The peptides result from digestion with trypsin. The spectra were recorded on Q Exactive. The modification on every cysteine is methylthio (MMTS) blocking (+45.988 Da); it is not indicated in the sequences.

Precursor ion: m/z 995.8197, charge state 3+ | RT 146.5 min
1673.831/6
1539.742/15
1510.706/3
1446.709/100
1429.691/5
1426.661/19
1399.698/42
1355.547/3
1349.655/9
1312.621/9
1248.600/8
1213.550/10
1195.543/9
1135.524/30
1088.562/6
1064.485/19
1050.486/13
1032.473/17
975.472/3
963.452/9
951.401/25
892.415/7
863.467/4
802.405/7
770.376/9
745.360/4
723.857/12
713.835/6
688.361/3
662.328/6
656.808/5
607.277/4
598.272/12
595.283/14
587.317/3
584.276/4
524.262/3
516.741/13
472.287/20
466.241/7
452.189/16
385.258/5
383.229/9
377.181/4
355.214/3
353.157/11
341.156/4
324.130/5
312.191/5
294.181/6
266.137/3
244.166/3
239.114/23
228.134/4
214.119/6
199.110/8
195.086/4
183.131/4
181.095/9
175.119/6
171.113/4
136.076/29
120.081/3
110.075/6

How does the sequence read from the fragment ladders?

For the precursor at m/z 995.8197 in charge state 3+, the neutral mass is 2984.437 Da.

y-ion ladder, read starting at the C-terminus, from H2O plus a proton (19.018):
y1 175.119: +156.101 = R
y3 385.258: +210.139 = a gap (could be L/I + P, in either order)
y4 472.287: +87.029 = S
y5 587.317: +115.030 = D
y6 688.361: +101.044 = T
y7 802.405: +114.044 = N
y8 951.401: +148.996 = C(+45.99)
y9 1064.485: +113.084 = L/I
y10 1135.524: +71.039 = A
y11 1248.600: +113.076 = L/I
y12 1349.655: +101.055 = T
y13 1446.709: +97.054 = P
y15 1673.831: +227.122 = a gap (could be A + R, or L/I + N, or Q + V, in either order)
From the last y ion up to MH+: 1311.61 = an unread stretch

Here is the b series, read from the N-terminus and starting from a proton (1.007):
b? 324.130: +323.123 = a gap (could be H + W, in either order)
b? 452.189: +128.059 = Q
b? 662.328: +210.139 = a gap (could be L/I + P, in either order)
b? 892.415: +230.087 = a gap (could be E + T, in either order)
b? 963.452: +71.037 = A
b? 1050.486: +87.034 = S
b? 1213.550: +163.064 = Y
b? 1312.621: +99.071 = V
b? 1426.661: +114.040 = N
b? 1539.742: +113.081 = L/I

The steps fix [323.123]Q[210.139][230.087]ASYVNLPTLALCNTDS[210.139]R, where a mass stands for residues that they leave open. Each L may be isoleucine.

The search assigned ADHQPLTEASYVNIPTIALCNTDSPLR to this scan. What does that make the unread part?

Gap 323.123 -> ADH (323.123)
Gap 210.139 -> PL (210.137)
Gap 230.087 -> TE (230.090)
Gap 210.139 -> PL (210.137)
The whole peptide comes to 2984.437 Da, against 2984.437 measured.

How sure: confident
Fragment matches:
1446.709 → y13
1135.524 → y10
136.076 → immonium Y
951.401 → y8
472.287 → y4
1426.661 → b13
1064.485 → y9
1032.473 → b10-18
452.189 → b4
1539.742 → b14
516.741 → b10-18^2
1050.486 → b10
723.857 → y13^2
598.272 → b11-18^2
1213.550 → b11
1195.543 → b11-18
963.452 → b9
770.376 → b14^2
1312.621 → b12
383.229 → internal PTIA
1349.655 → y12
1248.600 → y11
802.405 → y7
892.415 → b8
294.181 → internal PLT-18
713.835 → b13^2
175.119 → y1
662.328 → b6
1673.831 → y15
214.119 → internal VN
312.191 → internal PLT
385.258 → y3
324.130 → b3
1429.691 → y13-17
656.808 → b12^2
607.277 → b11^2
228.134 → y4-17^2
377.181 → internal YVN
745.360 → b7-18
688.361 → y6
587.317 → y5